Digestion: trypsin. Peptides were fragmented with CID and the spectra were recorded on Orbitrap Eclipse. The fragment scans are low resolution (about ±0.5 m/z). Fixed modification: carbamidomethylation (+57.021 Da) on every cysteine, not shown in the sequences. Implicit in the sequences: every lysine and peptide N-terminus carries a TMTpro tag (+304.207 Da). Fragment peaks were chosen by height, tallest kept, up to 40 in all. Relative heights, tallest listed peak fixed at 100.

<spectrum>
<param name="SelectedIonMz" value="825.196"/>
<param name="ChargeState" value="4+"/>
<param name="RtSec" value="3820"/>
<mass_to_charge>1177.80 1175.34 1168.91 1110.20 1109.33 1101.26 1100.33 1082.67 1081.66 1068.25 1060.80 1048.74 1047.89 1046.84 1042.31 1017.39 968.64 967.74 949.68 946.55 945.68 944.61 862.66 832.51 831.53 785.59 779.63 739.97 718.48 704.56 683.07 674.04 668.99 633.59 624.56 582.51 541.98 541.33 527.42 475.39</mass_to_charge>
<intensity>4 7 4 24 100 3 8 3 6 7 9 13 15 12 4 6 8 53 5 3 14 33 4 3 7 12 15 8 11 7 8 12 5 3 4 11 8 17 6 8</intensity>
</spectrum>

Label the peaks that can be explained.
y5 949.68, y5^2+ 475.39, y7^2+ 582.51, y9^2+ 704.56, y12^2+ 862.66, y14^2+ 967.74, y15^2+ 1017.39, y16^2+ 1060.80, y17^2+ 1109.33, y18^2+ 1177.80, y18^3+ 785.59, b4 718.48, b6 944.61, b7 1081.66, b7^2+ 541.33, b9^2+ 633.59, b10^2+ 683.07, b17^2+ 1068.25, b19^2+ 1175.34, b6 iso1 945.68, b7 iso1 1082.67

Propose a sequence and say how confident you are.
EIGNLLHPSVPISNDEDVDNKVER 99%